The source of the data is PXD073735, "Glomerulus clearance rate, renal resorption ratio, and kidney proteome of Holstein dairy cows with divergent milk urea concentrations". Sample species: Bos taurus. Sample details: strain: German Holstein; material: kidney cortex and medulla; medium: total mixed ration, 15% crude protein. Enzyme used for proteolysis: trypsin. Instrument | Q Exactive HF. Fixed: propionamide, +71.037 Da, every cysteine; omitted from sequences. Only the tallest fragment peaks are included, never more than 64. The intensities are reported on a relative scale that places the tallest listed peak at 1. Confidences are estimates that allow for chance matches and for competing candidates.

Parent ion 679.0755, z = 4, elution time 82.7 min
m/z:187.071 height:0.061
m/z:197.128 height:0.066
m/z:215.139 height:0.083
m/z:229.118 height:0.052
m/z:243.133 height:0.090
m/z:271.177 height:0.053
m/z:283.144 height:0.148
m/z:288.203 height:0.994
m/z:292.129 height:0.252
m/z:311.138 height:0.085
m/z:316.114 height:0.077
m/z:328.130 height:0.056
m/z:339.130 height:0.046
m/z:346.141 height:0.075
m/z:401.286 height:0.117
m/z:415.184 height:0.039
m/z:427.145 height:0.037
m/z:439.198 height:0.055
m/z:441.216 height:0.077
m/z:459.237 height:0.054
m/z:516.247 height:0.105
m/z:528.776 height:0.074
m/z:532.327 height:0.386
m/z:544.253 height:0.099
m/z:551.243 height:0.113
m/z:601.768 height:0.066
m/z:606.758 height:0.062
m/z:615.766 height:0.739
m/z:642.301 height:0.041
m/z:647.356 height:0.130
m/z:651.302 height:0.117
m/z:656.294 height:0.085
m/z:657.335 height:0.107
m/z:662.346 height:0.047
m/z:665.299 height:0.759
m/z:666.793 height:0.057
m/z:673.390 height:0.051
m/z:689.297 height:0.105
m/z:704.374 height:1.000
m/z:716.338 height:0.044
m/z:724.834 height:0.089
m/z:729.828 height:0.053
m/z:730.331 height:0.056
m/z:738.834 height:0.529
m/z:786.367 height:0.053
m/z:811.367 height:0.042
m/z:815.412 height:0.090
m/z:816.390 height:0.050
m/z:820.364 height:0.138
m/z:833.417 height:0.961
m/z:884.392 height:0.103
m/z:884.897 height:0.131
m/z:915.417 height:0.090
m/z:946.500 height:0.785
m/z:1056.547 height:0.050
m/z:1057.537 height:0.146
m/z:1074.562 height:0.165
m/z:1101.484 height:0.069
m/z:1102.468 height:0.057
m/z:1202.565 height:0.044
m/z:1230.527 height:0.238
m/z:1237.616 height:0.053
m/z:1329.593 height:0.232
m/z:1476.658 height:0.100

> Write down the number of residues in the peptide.
Residues: 22.

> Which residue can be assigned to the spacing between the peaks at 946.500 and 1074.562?
For a gap of 128.062, the match is glutamine (Q), with residue mass 128.059.

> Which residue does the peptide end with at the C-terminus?
R = arginine.

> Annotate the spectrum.
704.374 [y6] | 288.203 [y2] | 833.417 [y7] | 946.500 [y8] | 665.299 [b11^2] | 615.766 [b10^2] | 738.834 [b12^2] | 532.327 [y4] | 292.129 [internal YQ] | 1230.527 [b10] | 1329.593 [b11] | 1074.562 [y9] | 283.144 [internal FY-CO] | 1057.537 [y9-NH3] | 820.364 [b13^2] | 884.897 [b14^2 iso1] | 647.356 [y5] | 401.286 [y3] | 551.243 [b9^2] | 657.335 [b5] | 884.392 [b14^2] | 1476.658 [b12] | 544.253 [b4] | 243.133 [internal IE] | 815.412 [y7-H2O] | 915.417 [b7] | 311.138 [internal FY] | 656.294 [b11-H2O^2] | 215.139 [internal IE-CO] | 316.114 [internal EEG] | 528.776 [y9-H2O^2] | 1101.484 [b9] | 606.758 [b10-H2O^2] | 187.071 [internal EG] | 730.331 [b12-H2O^2 iso1] | 439.198 [internal FYQ] | 1237.616 [y10] | 271.177 [y2-NH3] | 729.828 [b12-H2O^2] | 229.118 [internal EV] | 1056.547 [y9-H2O] | 816.390 [y7-NH3] | 811.367 [b13-H2O^2] | 415.184 [internal GEEV]

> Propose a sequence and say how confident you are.
KDYHIEEGEEVFYQLEGDMLLR (very high)

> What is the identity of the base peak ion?
Assignment for m/z 704.374: y6, i.e. the last 6 residues (GDMLLR), charge 1+.

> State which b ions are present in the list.
b4, b5, b7, b9, b10, b11, b12, b13 and b14.